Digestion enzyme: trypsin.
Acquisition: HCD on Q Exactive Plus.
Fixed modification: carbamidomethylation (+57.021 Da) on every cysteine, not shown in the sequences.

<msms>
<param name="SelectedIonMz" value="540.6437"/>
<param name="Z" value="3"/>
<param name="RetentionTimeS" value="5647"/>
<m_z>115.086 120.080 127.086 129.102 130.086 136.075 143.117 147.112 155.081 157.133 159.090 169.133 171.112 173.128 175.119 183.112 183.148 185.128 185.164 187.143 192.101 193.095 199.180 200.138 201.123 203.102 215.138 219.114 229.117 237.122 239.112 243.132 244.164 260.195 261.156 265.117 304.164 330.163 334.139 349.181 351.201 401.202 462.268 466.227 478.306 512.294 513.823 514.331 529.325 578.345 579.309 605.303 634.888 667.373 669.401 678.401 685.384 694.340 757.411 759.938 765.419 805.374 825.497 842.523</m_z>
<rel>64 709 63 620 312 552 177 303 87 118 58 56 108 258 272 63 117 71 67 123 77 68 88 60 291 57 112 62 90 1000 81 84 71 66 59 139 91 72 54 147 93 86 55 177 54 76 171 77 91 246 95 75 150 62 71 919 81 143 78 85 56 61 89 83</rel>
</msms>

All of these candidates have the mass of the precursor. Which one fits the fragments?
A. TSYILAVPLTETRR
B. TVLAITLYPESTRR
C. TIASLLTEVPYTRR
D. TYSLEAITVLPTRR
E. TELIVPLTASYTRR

D, namely TYSLEAITVLPTRR. Matched fragment ions of the b and y series: 4 for A, 3 for B, 3 for C, 10 for D and 2 for E.

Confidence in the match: 0.99
Ion assignments: {"175.119": "y1", "529.325": "y4", "842.523": "y7", "478.306": "y8²⁺", "513.823": "y9²⁺", "578.345": "y10²⁺", "634.888": "y11²⁺", "678.401": "y12²⁺", "759.938": "y13²⁺", "265.117": "b2", "512.294": "y4-NH3", "825.497": "y7-NH3", "669.401": "y12-H2O²⁺", "334.139": "b3-H2O", "237.122": "a2", "330.163": "internal SLE", "401.202": "internal SLEA", "136.075": "imm Y"}